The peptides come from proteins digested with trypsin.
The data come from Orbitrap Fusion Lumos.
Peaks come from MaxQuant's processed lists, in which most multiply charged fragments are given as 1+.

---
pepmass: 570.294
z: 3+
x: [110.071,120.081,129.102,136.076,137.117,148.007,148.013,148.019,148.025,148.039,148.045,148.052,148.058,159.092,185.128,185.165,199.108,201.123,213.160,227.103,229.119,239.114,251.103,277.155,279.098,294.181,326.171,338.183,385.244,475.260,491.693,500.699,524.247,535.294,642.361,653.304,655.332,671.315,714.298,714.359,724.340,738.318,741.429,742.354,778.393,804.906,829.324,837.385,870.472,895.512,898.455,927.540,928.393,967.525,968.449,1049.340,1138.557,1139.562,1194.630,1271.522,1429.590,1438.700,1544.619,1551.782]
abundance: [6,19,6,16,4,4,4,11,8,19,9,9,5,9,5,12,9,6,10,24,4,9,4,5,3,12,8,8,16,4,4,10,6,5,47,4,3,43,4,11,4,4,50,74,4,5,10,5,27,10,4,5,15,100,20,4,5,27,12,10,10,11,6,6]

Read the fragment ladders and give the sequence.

Neutral mass 1707.860 Da (precursor m/z 570.294, 3+).

y ions read from the C-terminal end; the starting point is water plus a proton (19.018):
y1 185.128: +166.110 = R(+10.01)
y3 385.244: +200.116 = a gap that may be L/I + S, or T + V (this step gives no order)
y5 642.361: +257.117 = a gap that may be A + W, or E + Q (this step gives no order)
y6 741.429: +99.068 = V
y7 870.472: +129.043 = E
y8 967.525: +97.053 = P
From the final y ion to the full peptide (MH+): 741.34 = an unread stretch

b ladder, read from the N-terminal end, beginning with a proton (1.007):
b2 239.114: +238.107 = a gap that may be H + T (this step gives no order)
b3 338.183: +99.069 = V
b? 524.247: +186.064 = a gap that may be W, or A + D, or E + G (this step gives no order)
b? 671.315: +147.068 = F
b? 742.354: +71.039 = A
b? 968.449: +226.095 = a gap that may be E + P (this step gives no order)
b? 1138.557: +170.108 = a gap that may be A + V, or G + L/I (this step gives no order)

Given the precursor mass, the b ion at 1138.557 and the y ion at 642.361 break bonds that are 71.04 apart: A
Given the precursor mass, the b ion at 1138.557 and the y ion at 385.244 break bonds that are 186.07 apart: W

That gives [gap 238.107]V[gap 186.064]FAPEVAW[gap 200.116]R(+10.01); these steps do not settle the rest.

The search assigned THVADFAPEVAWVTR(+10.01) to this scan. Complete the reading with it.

The gap of 238.107 is TH, calculated 238.107.
The gap of 186.064 is AD, calculated 186.064.
The gap of 200.116 is VT, calculated 200.116.
Total: 1707.861 Da calculated, 1707.860 Da from the precursor.

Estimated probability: 0.99
What each peak is: 185.128 is y1, 385.244 is y3, 642.361 is y5, 741.429 is y6, 870.472 is y7, 967.525 is y8, 239.114 is b2, 338.183 is b3, 524.247 is b5, 671.315 is b6, 742.354 is b7, 968.449 is b9, 1138.557 is b11, 475.260 is y8-18^2+, 653.304 is b6-18, 724.340 is b7-18, 714.359 is a7, 199.108 is int. PE-28, 201.123 is int. VT, 227.103 is int. PE, 229.119 is int. EV, 326.171 is int. PEV, 110.071 is immonium H, 120.081 is immonium F, 159.092 is immonium W